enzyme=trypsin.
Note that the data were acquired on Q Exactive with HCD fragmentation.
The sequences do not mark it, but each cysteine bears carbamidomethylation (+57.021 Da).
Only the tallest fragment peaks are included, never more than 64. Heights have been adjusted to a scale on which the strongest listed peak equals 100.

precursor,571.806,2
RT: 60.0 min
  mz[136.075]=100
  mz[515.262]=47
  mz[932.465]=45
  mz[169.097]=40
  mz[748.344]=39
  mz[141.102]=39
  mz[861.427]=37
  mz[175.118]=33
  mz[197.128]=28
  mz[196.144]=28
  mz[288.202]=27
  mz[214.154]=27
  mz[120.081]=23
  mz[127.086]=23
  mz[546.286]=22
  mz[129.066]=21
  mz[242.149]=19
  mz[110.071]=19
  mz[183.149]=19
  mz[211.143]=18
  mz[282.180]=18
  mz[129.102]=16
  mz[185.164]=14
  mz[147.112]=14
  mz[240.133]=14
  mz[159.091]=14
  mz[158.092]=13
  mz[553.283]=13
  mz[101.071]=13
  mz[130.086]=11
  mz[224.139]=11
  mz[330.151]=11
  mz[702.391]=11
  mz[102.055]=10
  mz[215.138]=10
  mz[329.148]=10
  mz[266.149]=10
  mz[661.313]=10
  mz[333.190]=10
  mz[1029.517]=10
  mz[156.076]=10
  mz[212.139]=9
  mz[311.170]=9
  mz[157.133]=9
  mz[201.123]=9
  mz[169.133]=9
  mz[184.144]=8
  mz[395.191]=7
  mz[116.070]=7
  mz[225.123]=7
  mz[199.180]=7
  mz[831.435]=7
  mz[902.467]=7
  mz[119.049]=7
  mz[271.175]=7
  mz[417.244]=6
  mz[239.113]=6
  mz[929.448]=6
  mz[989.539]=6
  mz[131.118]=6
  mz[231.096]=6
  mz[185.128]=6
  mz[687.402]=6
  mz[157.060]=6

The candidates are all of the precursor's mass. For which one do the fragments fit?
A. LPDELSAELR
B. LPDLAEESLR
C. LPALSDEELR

LPALSDEELR, labeled C. Matched b and y ions by option: 7 for A, 6 for B and 12 for C.

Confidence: 99%
Fragment annotation: {"102.06": "immonium E", "158.09": "y1-NH3", "175.12": "y1", "183.15": "a2", "211.14": "b2", "271.18": "y2-NH3", "282.18": "b3", "288.20": "y2", "417.24": "y3", "515.26": "y9^2", "546.29": "y4", "661.31": "y5", "748.34": "y6", "861.43": "y7", "932.47": "y8", "1029.52": "y9"}